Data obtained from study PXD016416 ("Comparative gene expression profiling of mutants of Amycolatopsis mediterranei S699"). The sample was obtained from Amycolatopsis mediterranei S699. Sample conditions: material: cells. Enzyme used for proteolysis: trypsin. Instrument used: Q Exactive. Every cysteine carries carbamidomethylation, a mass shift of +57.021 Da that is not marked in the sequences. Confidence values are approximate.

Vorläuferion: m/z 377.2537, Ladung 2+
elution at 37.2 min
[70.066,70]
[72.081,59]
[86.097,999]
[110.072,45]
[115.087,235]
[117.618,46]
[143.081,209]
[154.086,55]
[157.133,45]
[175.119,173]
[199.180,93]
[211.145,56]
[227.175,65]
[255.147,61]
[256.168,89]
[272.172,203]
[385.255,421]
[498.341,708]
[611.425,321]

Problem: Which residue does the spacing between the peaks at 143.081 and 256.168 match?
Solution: Subtraction gives 113.087, which matches the residue mass of leucine or isoleucine (L/I) (113.084).

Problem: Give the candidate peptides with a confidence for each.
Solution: {"AALLLPR": "95%"}

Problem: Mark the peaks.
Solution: imm. L/I (86.10), y(4) (498.34), y(3) (385.26), y(5) (611.43), a(2) (115.09), b(2) (143.08), y(2) (272.17), y(1) (175.12), int(LL-CO) (199.18), b(3) (256.17), imm. P (70.07), int(LL) (227.18), y(2)-NH3 (255.15), int(LP) (211.15)